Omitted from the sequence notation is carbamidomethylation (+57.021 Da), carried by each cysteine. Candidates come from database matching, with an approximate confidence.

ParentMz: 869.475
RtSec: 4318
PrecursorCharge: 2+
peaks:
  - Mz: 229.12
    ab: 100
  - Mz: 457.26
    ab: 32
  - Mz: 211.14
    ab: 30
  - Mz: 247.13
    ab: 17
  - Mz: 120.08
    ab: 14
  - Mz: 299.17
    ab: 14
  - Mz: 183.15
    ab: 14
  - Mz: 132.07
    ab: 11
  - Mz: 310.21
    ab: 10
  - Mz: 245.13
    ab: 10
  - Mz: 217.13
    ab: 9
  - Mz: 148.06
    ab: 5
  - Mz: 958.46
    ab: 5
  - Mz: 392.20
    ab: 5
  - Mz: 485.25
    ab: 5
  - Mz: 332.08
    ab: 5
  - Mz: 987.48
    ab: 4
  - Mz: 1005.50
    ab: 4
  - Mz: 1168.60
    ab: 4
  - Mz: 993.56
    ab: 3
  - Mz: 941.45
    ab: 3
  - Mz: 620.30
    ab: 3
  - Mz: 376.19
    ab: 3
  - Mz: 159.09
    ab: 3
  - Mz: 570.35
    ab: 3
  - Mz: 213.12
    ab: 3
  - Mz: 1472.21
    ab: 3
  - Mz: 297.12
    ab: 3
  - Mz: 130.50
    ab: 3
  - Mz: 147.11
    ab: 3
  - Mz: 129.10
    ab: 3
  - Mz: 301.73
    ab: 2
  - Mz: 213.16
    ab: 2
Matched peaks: 148.06 (y1 +E); 247.13 (y2 +V); 457.26 (y4 +PL); 570.35 (y5 +I); 299.17 (b3 +NAL); 485.25 (b4 +W); 958.46 (b9); 1168.60 (b11 +PL); 229.12 (y2-18); 993.56 (y10-18); 941.45 (b9-17); 183.15 (internal-PL-28); 211.14 (internal-PL); 213.16 (internal-LV); 310.21 (internal-PLV); 159.09 (immonium W)
Best hit: NALWLESGSPLIPLVE
Confidence: strong, 90%
Could also be: none found
Modified residues: none
Formula: C81H128N18O24
Bond coverage: 7 of 15
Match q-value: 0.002
From protein: BnaC06g14990D protein (BnaC06g14990D, A0A078EZQ9)
Protein positions: 50-65
Species: Brassica napus
Observed mass: 1736.935 Da
Cleavage: one end was not made by the enzyme

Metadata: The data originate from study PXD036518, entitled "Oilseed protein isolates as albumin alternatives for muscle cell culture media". Conditions of this sample: organism: Brassica napus; material: rapeseed protein isolate; extract: alkaline extraction, acid precipitation, soluble at pH 7.2, ultrafiltration 3 kDa. Digestion of the proteins employed trypsin. Spectra from Orbitrap Exploris 480, fragmentation method HCD.